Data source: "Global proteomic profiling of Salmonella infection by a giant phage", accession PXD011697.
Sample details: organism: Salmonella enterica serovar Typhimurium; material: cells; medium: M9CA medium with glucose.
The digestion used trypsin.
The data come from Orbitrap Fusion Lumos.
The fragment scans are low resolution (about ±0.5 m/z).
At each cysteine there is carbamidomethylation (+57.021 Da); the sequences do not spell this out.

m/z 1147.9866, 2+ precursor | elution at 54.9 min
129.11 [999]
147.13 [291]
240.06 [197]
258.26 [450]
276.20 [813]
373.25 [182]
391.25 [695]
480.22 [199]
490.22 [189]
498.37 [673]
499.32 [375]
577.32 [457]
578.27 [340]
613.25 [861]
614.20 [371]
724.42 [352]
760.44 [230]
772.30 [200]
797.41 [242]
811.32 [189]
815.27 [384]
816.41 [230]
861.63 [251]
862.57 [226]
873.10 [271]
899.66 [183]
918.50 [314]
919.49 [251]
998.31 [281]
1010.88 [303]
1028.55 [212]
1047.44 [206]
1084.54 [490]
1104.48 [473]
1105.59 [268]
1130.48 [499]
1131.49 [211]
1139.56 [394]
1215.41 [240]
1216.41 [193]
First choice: [-17.0265]-QEKEDSDTFQGEGHFSVDEK
Confidence: firm
Elemental formula: C97H139N25O40 | Calculated mass: 2293.9611 Da | Cleavages seen: 13 of 19 | Measured neutral mass: 2293.959 Da | Residues the ladder does not order: Q1-E4, S6-D7, T8-Q10
Annotated peaks: 129.11 -> y1-H2O | 147.13 -> y1 | 276.20 -> y2 | 373.25 -> y3-H2O | 391.25 -> y3 | 480.22 -> b4-H2O | 490.22 -> y4 | 498.37 -> b4 | 577.32 -> y5 | 613.25 -> b5 | 614.20 -> b5 M+1 | 724.42 -> y6 | 797.41 -> b7-H2O | 815.27 -> b7 | 816.41 -> b7 M+1 | 861.63 -> y7 | 899.66 -> y16²⁺ | 918.50 -> y8 | 1047.44 -> y9 | 1104.48 -> y10 | 1105.59 -> y10 M+1